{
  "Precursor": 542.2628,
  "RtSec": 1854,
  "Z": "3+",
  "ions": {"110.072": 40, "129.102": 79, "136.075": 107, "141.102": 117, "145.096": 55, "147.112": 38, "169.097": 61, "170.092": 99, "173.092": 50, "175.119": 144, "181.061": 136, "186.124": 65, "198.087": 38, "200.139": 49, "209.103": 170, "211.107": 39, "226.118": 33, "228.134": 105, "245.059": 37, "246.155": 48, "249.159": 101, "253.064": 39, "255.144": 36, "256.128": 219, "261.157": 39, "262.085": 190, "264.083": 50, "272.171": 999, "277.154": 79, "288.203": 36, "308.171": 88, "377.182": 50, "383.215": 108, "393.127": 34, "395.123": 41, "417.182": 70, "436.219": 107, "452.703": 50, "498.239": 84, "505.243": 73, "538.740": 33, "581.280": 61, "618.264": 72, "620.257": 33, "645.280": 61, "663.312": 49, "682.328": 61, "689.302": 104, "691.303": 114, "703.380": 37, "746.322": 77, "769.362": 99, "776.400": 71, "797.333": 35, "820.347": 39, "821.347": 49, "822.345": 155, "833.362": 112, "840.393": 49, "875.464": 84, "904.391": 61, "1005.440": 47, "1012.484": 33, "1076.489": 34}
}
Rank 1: (cam)-SKYLATASTM(ox)DHAR [0.60]; SK(cam)YLATASTM(ox)DHAR [0.15]; something else [0.25]
The doubt is over which residue is modified.
Measured neutral mass: 1623.767 Da
Matched peaks (first sequence): 110.07 (imm H), 136.08 (imm Y), 175.12 (y(1)), 246.16 (y(2)), 255.14 (b(2)-H2O), 256.13 (b(2)-NH3), 383.22 (y(3)), 417.18 (y(7)(2+)), 436.22 (b(3)), 452.70 (y(8)(2+)), 498.24 (y(4)), 538.74 (y(10)(2+)), 581.28 (y(5)-CH4SO), 645.28 (y(5)), 682.33 (y(6)-CH4SO), 703.38 (b(6)-H2O), 746.32 (y(6)), 769.36 (y(7)-CH4SO), 833.36 (y(7)), 840.39 (y(8)-CH4SO), 904.39 (y(8)), 1005.44 (y(9)), 1012.48 (y(10)-CH4SO), 1076.49 (y(10))

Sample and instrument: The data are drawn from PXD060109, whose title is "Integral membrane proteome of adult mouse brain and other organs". Organism(s): Mus musculus. Label-free quantitative proteomics of integral membrane fractions from brain and other organs of adult wild-type mice, used to compare the abundance of calcium transport systems (PMCA, NCX, SERCA) across tissues. There is one run per tissue. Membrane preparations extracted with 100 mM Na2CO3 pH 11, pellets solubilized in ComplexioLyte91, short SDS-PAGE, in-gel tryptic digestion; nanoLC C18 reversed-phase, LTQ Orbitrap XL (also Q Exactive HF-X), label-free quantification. Conditions of this sample: genotype: wild type; material: forebrain; extract: integral membrane fraction (carbonate-extracted); time: adult. Digestion was done with trypsin.